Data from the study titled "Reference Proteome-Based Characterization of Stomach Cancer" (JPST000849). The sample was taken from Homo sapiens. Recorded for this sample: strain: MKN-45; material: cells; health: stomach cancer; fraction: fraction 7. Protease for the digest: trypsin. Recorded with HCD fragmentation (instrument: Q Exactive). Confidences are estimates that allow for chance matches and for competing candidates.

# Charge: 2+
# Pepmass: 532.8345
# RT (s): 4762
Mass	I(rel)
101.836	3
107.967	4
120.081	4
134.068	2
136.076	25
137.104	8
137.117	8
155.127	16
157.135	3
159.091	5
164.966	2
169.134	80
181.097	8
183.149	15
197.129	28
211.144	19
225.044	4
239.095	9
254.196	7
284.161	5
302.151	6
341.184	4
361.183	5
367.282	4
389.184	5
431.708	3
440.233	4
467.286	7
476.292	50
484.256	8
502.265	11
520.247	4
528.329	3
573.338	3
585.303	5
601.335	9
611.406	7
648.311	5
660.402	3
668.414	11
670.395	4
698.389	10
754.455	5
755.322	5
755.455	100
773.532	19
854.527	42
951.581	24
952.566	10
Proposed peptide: IPVSGPFLVK(+8.01), secure
Elemental formula: C46[13C]6H85N9[15N]2O12
Monoisotopic mass: 1063.6521 Da
Matched intensity: 73%
Bond coverage: 8 of 9
Source protein: Insulin-like growth factor 2 mRNA-binding protein 3 (IGF2BP3, O00425)
Organism: Homo sapiens
Annotated peaks: immonium F = 120.08; y1-H2O = 137.12; y1 = 155.13; internal PV-CO = 169.13; a2 = 183.15; internal PV = 197.13; b2 = 211.14; y2 = 254.20; internal PVS = 284.16; internal GPF = 302.15; internal PVSG = 341.18; y3 = 367.28; internal SGPF = 389.18; y9-H2O++ = 467.29; y9++ = 476.29; internal PVSGPF = 585.30; y5 = 611.41; y6 = 668.41; a7 = 670.40; b7 = 698.39; y7 = 755.46; y8 = 854.53; y9 = 951.58